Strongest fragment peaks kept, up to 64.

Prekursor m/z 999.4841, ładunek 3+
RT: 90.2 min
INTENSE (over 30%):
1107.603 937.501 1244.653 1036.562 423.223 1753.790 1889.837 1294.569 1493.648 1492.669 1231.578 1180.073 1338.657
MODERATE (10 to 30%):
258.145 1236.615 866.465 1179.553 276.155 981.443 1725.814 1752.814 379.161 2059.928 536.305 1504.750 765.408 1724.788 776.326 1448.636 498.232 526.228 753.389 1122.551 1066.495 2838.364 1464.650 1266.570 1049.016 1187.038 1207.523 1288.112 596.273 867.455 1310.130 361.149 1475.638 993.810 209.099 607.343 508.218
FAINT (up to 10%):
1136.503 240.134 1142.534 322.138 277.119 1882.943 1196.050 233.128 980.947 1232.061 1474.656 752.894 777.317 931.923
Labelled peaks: 258.145 (y2-H2O), 276.155 (y2), 277.119 (internal FE), 322.138 (b3), 361.149 (b4-H2O), 379.161 (b4), 423.223 (y3), 498.232 (a5), 508.218 (b5-H2O), 526.228 (b5), 536.305 (y4), 607.343 (y5), 752.894 (y14^2), 765.408 (y7), 776.326 (b7), 866.465 (y8), 937.501 (y9), 980.947 (b18^2), 993.810 (prec-NH3^3), 1036.562 (y10), 1107.603 (y11), 1136.503 (b10), 1179.553 (y22^2), 1187.038 (b23-NH3^2), 1207.523 (b11), 1244.653 (y12), 1266.570 (a12), 1294.569 (b12), 1474.656 (b14-H2O), 1475.638 (b14-NH3), 1492.669 (b14), 1504.750 (y14), 1724.788 (a16), 1752.814 (b16), 1889.837 (b17), 2059.928 (b19), 2838.364 (y26)
Best match: SAYGFLDFVNASPTPYHAVATSAALFEK and a sodium ion in place of a proton (+21.982 Da), position not fixed by the fragments
Assignment confidence: 0.90
Protein match: aspartyl aminopeptidase (SMACR_08078, A0A8S8ZSI8); Residues: 56-83; Neutral mass: 2995.430 Da

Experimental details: Sample organism: Sordaria macrospora. Sample conditions: strain: R19027 (wild type); genotype: wild type; genome: PRJNA391581; material: mycelium; time: 7 days; medium: BMM liquid medium; method: trypsin digestion, pH 8. Digested with trypsin.